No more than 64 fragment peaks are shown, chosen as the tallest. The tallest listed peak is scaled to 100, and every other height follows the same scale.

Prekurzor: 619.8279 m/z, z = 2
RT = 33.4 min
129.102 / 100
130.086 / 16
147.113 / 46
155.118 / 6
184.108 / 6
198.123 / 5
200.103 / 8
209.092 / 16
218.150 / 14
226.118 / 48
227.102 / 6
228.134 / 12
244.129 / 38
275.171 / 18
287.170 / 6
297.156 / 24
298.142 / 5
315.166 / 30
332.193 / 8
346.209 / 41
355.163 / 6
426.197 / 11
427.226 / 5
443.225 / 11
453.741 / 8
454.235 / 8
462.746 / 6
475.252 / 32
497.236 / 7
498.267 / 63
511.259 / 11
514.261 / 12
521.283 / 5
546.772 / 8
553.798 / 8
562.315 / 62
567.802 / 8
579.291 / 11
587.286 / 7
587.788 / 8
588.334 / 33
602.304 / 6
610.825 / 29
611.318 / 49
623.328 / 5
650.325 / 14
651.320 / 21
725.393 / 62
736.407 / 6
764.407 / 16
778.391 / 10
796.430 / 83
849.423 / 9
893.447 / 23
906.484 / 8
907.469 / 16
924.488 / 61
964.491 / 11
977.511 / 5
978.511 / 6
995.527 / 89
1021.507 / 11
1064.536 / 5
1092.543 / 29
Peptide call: DKAQAHIEAGAK
Estimated confidence: 99%
Mods: none | Elemental formula: C52H87N17O18 | Calculated monoisotopic mass: 1237.6415 Da | Intensity explained: 89% | Bonds covered: 11 of 11 | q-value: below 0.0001 | Observed mass: 1237.641 Da | Order not shown by the fragments: none
Fragment ions: {"y1-H2O": 129.102, "y1-NH3": 130.086, "y1": 147.113, "internal-AQ": 200.103, "y2": 218.150, "b2-H2O": 226.118, "b2-NH3": 227.102, "b2": 244.129, "y3": 275.171, "a3": 287.170, "b3-H2O": 297.156, "b3-NH3": 298.142, "b3": 315.166, "y4": 346.209, "b4-NH3": 426.197, "b4": 443.225, "y9-H2O²⁺": 453.741, "y9-NH3²⁺": 454.235, "y9²⁺": 462.746, "y5": 475.252, "b5-NH3": 497.236, "y10²⁺": 498.267, "b10²⁺": 511.259, "b5": 514.261, "b11²⁺": 546.772, "y11-NH3²⁺": 553.798, "y11²⁺": 562.315, "y6": 588.334, "precursor-H2O²⁺": 610.825, "precursor-NH3²⁺": 611.318, "a6": 623.328, "b6": 651.320, "y7": 725.393, "a7": 736.407, "b7": 764.407, "y8": 796.430, "b8": 893.447, "y9-H2O": 906.484, "y9-NH3": 907.469, "y9": 924.488, "b9": 964.491, "y10-H2O": 977.511, "y10-H2O M+1": 978.511, "y10": 995.527, "b10": 1021.507, "b11": 1092.543}

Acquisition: Digestion was done with trypsin. Instrument used: Orbitrap Exploris 480. Fragmentation used: HCD.